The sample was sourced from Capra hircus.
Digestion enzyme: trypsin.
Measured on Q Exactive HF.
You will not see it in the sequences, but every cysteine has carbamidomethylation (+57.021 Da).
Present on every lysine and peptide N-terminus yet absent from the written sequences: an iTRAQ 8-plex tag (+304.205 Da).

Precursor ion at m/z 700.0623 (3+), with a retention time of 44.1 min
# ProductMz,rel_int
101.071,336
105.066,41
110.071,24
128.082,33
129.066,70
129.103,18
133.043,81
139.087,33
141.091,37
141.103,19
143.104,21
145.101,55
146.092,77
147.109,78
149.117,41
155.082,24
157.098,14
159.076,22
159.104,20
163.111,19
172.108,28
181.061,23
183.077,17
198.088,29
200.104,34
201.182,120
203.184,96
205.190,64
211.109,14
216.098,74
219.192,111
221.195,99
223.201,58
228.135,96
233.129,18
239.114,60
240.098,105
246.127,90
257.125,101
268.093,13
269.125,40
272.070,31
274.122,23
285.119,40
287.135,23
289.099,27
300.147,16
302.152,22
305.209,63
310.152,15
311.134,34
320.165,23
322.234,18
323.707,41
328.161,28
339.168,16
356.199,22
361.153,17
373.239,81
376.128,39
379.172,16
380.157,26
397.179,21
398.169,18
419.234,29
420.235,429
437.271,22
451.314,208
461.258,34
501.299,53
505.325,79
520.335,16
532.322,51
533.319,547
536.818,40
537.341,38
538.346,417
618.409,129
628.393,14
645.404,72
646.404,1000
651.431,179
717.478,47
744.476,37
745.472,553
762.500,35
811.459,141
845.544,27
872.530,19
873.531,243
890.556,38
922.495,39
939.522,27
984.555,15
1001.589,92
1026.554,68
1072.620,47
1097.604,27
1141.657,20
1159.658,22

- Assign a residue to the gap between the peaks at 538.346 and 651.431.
  For a gap of 113.085, the match is leucine or isoleucine (L/I), with residue mass 113.084.

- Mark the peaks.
  451.31 = y1 +K, 538.35 = y2 +S, 651.43 = y3 +L, 811.46 = y4 +C, 939.52 = y5 +Q, 1026.55 = y6 +S, 1097.60 = y7 +A, 420.24 = b1 +D, 533.32 = b2 +L, 646.40 = b3 +L, 745.47 = b4 +V, 873.53 = b5 +Q, 1001.59 = b6 +Q, 1072.62 = b7 +A, 1159.66 = b8 +S, 520.34 = y2-H2O, 922.50 = y5-NH3, 461.26 = y5-H2O^2, 628.39 = b3-H2O, 984.56 = b6-NH3, 1141.66 = b8-H2O, 505.33 = a2, 618.41 = a3, 717.48 = a4, 159.08 = int. AS, 172.11 = int. QA-CO, 198.09 = int. SQ-H2O, 200.10 = int. QA, 216.10 = int. SQ, 228.14 = int. VQ, 246.13 = int. CL-CO, 257.13 = int. QQ, 269.13 = int. QAS-H2O, 274.12 = int. CL, 287.14 = int. QAS, 328.16 = int. QQA, 361.15 = int. CLS, 376.13 = int. SQC, 101.07 = imm Q, 133.04 = imm C(cam), 305.21 = whole tag

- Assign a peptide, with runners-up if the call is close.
  DLLVQQASQCLSK
Probability: 99%

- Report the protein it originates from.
  Heterogeneous nuclear ribonucleoprotein U-like protein 2 (HNRNPUL2, A0A452FDC9), residues 510 to 522; the same sequence is also encoded elsewhere (other genes: 1).

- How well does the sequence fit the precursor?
  The mass error is -3.0 ppm, as the calculated m/z is 700.0644.

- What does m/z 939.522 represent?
  The identity of the m/z 939.522 peak is y5: the last 5 residues (QCLSK), charge 1+.